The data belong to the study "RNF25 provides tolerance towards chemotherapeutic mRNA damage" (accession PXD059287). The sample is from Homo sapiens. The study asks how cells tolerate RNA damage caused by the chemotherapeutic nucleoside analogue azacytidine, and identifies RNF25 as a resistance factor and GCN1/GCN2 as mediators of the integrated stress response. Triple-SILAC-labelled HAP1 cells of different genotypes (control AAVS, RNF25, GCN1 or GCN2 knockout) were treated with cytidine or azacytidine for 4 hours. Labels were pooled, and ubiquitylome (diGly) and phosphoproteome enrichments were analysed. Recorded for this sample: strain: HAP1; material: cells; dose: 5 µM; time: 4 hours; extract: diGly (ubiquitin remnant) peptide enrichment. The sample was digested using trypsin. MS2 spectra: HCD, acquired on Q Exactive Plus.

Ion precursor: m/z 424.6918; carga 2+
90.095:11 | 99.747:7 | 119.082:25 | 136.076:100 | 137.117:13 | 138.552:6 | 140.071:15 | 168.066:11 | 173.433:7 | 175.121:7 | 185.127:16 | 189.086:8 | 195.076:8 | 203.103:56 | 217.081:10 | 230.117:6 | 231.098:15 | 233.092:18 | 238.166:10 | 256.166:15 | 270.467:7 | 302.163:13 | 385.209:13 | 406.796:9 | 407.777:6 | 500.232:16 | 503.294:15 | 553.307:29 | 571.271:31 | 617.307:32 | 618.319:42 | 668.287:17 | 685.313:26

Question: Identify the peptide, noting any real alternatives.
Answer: YNADEAR[+10.0083], 0.99

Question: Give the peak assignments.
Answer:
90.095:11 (unknown) | 99.747:7 (unknown) | 119.082:25 (unknown) | 136.076:100 (Imm-Y) | 137.117:13 (unknown) | 138.552:6 (unknown) | 140.071:15 (unknown) | 168.066:11 (unknown) | 173.433:7 (unknown) | 175.121:7 (unknown) | 185.127:16 (y1) | 189.086:8 (unknown) | 195.076:8 (unknown) | 203.103:56 (unknown) | 217.081:10 (unknown) | 230.117:6 (unknown) | 231.098:15 (unknown) | 233.092:18 (unknown) | 238.166:10 (unknown) | 256.166:15 (y2) | 270.467:7 (unknown) | 302.163:13 (unknown) | 385.209:13 (y3) | 406.796:9 (unknown) | 407.777:6 (unknown) | 500.232:16 (y4) | 503.294:15 (unknown) | 553.307:29 (unknown) | 571.271:31 (y5) | 617.307:32 (unknown) | 618.319:42 (unknown) | 668.287:17 (y6-17) | 685.313:26 (y6)